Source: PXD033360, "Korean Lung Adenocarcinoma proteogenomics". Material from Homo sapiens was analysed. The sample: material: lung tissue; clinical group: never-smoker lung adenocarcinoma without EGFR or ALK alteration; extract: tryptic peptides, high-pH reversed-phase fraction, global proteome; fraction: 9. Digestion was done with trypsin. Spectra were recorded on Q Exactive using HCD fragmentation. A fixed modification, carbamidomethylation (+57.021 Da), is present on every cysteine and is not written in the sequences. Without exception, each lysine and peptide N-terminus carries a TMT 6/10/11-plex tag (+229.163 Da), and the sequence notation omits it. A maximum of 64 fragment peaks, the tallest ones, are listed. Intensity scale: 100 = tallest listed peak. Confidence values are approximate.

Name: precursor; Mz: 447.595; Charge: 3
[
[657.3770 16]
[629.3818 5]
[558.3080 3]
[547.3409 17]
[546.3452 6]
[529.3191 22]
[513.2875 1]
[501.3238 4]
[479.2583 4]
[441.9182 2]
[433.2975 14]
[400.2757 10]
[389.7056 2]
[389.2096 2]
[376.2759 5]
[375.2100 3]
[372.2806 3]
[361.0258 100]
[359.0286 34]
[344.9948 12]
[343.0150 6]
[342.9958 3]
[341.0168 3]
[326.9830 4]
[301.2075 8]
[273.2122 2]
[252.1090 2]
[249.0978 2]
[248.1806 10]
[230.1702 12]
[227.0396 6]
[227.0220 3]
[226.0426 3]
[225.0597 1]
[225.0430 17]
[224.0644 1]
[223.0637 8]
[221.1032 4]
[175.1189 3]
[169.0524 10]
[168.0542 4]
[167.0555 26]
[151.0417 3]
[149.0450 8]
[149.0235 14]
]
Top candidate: AVEQHNGK [almost certain, 99%]
Elemental formula: C52[13C]8H99N15[15N]2O17
Cleavages seen: 7 of 7
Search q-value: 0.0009
Protein's organism: Homo sapiens
Order not fixed by the main ion series: none
Interpreted peaks:
[
[657.3770 16] <b4>
[629.3818 5] <a4>
[558.3080 3] <unassigned>
[547.3409 17] <y3>
[546.3452 6] <unassigned>
[529.3191 22] <b3>
[513.2875 1] <unassigned>
[501.3238 4] <a3>
[479.2583 4] <unassigned>
[441.9182 2] <parent-NH3³⁺>
[433.2975 14] <y2>
[400.2757 10] <b2>
[389.7056 2] <unassigned>
[389.2096 2] <b5-NH3²⁺>
[376.2759 5] <y1>
[375.2100 3] <unassigned>
[372.2806 3] <a2>
[361.0258 100] <unassigned>
[359.0286 34] <unassigned>
[344.9948 12] <unassigned>
[343.0150 6] <unassigned>
[342.9958 3] <unassigned>
[341.0168 3] <unassigned>
[326.9830 4] <unassigned>
[301.2075 8] <b1>
[273.2122 2] <a1>
[252.1090 2] <unassigned>
[249.0978 2] <unassigned>
[248.1806 10] <unassigned>
[230.1702 12] <whole tag>
[227.0396 6] <unassigned>
[227.0220 3] <unassigned>
[226.0426 3] <unassigned>
[225.0597 1] <unassigned>
[225.0430 17] <unassigned>
[224.0644 1] <unassigned>
[223.0637 8] <unassigned>
[221.1032 4] <unassigned>
[175.1189 3] <unassigned>
[169.0524 10] <unassigned>
[168.0542 4] <unassigned>
[167.0555 26] <unassigned>
[151.0417 3] <unassigned>
[149.0450 8] <unassigned>
[149.0235 14] <unassigned>
]